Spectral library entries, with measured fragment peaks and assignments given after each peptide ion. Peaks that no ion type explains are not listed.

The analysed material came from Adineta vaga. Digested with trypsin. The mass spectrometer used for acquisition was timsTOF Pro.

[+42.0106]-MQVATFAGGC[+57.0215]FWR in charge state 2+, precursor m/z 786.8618
274.124 3 a2
302.117 100 b2
373.194 14 a3
377.179 3 internal TFAG
401.186 68 b3
472.222 38 b4
491.235 5 y3-17
508.267 8 y3
555.259 51 b5-18
573.269 21 b5
577.762 3 y10-18(2+)
627.300 9 y11-18(2+)
651.271 4 y4-17
668.297 17 y4
691.326 11 y12-18(2+)
691.830 12 y12-18(2+) isotope
702.327 16 b6-18
725.319 12 y5
777.846 7 prec-18(2+)
782.342 94 y6
853.378 81 y7
1000.445 60 y8
1101.492 67 y9
1154.518 7 y10-18
1172.528 52 y10
1253.587 4 y11-18
1271.596 9 y11
How sure: near certain, 99%

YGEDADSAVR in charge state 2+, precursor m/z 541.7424
302.098 7 internal GED
332.124 2 b3-18
350.137 8 b3
373.137 4 internal GEDA
422.696 3 y8-18(2+)
432.257 35 y4
460.206 3 y9(2+)
465.165 6 b4
529.273 6 y5-18
530.261 2 y5-17
547.284 44 y5
618.321 49 y6
715.342 3 y7-18
733.346 70 y7
738.255 4 b7
844.379 5 y8-18
862.389 32 y8
901.400 8 y9-18
919.411 100 y9
How sure: near certain, 99%